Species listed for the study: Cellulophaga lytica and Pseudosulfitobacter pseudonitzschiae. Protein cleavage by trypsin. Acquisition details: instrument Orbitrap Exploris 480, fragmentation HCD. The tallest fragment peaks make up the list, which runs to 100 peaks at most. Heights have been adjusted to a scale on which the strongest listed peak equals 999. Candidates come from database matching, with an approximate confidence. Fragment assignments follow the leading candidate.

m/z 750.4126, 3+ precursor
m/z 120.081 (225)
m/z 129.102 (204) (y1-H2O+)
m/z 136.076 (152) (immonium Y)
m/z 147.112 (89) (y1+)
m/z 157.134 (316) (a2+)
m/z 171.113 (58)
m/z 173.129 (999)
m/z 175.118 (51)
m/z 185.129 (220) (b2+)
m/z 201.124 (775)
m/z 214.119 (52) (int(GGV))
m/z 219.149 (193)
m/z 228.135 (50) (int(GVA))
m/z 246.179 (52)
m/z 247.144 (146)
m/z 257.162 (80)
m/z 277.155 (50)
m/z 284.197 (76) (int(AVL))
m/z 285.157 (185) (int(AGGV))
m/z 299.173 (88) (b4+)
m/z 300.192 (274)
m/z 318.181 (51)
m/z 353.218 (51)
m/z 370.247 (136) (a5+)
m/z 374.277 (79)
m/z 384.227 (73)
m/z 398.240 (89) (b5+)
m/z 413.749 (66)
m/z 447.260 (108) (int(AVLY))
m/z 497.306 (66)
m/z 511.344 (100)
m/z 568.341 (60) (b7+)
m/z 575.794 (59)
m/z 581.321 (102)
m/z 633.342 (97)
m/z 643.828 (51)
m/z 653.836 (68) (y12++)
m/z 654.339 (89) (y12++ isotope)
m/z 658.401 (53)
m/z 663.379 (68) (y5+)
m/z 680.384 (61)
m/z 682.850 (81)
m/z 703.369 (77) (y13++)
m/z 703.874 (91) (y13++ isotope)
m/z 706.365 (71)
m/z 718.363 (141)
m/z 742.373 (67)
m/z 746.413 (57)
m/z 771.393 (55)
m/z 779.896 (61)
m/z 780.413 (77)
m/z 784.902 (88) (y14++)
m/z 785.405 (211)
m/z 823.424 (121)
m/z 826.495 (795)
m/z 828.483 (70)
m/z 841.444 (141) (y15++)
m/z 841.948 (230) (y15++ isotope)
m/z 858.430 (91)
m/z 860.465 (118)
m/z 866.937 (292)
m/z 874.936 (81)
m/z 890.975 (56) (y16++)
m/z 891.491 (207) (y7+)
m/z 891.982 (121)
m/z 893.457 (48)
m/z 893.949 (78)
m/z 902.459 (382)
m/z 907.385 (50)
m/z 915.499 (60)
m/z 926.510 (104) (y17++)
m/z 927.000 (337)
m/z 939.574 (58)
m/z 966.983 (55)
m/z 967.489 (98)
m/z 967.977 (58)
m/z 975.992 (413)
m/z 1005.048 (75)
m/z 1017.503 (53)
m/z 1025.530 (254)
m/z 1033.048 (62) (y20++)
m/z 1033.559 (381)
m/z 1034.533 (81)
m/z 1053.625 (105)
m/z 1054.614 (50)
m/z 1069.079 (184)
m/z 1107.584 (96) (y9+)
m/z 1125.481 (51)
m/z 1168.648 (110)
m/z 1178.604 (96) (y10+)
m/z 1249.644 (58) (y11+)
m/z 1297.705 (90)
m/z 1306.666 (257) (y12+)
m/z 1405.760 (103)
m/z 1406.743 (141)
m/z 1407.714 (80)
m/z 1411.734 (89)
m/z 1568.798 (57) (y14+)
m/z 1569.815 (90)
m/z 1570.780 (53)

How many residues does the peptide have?
22 residues.

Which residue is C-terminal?
The residue is lysine (K).

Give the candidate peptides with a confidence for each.
LAGGVAVLYVGAASEVEMKEKK
Match confidence: 99%

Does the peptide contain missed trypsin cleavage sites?
Missed cleavages: 2; C-terminal to K19 and K21.